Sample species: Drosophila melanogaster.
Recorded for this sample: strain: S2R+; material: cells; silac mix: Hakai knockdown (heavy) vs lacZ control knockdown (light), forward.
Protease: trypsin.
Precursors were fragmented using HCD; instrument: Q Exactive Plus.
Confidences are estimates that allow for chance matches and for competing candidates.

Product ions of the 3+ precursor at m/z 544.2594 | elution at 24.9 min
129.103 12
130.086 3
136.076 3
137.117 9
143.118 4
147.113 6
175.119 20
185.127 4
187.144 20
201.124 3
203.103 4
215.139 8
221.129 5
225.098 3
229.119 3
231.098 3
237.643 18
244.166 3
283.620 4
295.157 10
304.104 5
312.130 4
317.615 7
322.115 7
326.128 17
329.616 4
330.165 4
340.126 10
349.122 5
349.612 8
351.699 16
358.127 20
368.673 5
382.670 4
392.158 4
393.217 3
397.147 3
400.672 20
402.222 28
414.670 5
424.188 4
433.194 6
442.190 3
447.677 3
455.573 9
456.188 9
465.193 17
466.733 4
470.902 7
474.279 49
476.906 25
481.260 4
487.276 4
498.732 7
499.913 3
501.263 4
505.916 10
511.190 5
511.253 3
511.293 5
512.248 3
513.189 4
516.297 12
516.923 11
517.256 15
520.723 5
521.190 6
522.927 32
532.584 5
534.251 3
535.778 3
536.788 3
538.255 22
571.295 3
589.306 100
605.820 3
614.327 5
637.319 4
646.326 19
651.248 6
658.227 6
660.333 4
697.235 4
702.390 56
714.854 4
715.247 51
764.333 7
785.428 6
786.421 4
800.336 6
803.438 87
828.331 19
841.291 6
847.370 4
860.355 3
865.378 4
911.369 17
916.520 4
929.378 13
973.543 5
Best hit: DSHGNM(ox)GLTIDGNKR
Confidence: near certain
Calculated monoisotopic mass: 1629.7529 Da; Matched intensity: 74%; Cleavages seen: 12 of 14; Observed mass: 1629.756 Da; Order not shown by the fragments: G12-K14
Labelled peaks:
| m/z | ion |
|---|---|
| 175.119 | y1 |
| 187.144 | LT-CO internal |
| 201.124 | ID-CO internal |
| 215.139 | LT internal |
| 225.098 | SH internal |
| 229.119 | ID internal |
| 237.643 | y4(2+) |
| 295.157 | y5(2+) |
| 312.130 | a3 |
| 322.115 | b3-H2O |
| 329.616 | b6(2+) |
| 330.165 | TID internal |
| 340.126 | b3 |
| 349.122 | b7-H2O(2+) |
| 349.612 | b7-NH3(2+) |
| 351.699 | y6(2+) |
| 358.127 | b7(2+) |
| 393.217 | y7-H2O(2+) |
| 397.147 | b4 |
| 402.222 | y7(2+) |
| 414.670 | b8(2+) |
| 456.188 | b9-H2O(2+) |
| 465.193 | b9(2+) |
| 474.279 | y4 |
| 476.906 | y13(3+) |
| 487.276 | y9(2+) |
| 505.916 | y14(3+) |
| 511.190 | b5 |
| 522.927 | prec-CH4SO(3+) |
| 538.255 | prec-H2O(3+) |
| 571.295 | y5-H2O |
| 589.306 | y5 |
| 614.327 | y12-CH4SO(2+) |
| 637.319 | y12-H2O(2+) |
| 646.326 | y12(2+) |
| 651.248 | b7-CH4SO |
| 658.227 | b6 |
| 697.235 | b7-H2O |
| 702.390 | y6 |
| 714.854 | y13(2+) |
| 715.247 | b7 |
| 764.333 | b8-CH4SO |
| 785.428 | y7-H2O |
| 800.336 | a8 |
| 803.438 | y7 |
| 828.331 | b8 |
| 865.378 | b9-CH4SO |
| 911.369 | b9-H2O |
| 916.520 | y8 |
| 929.378 | b9 |
| 973.543 | y9 |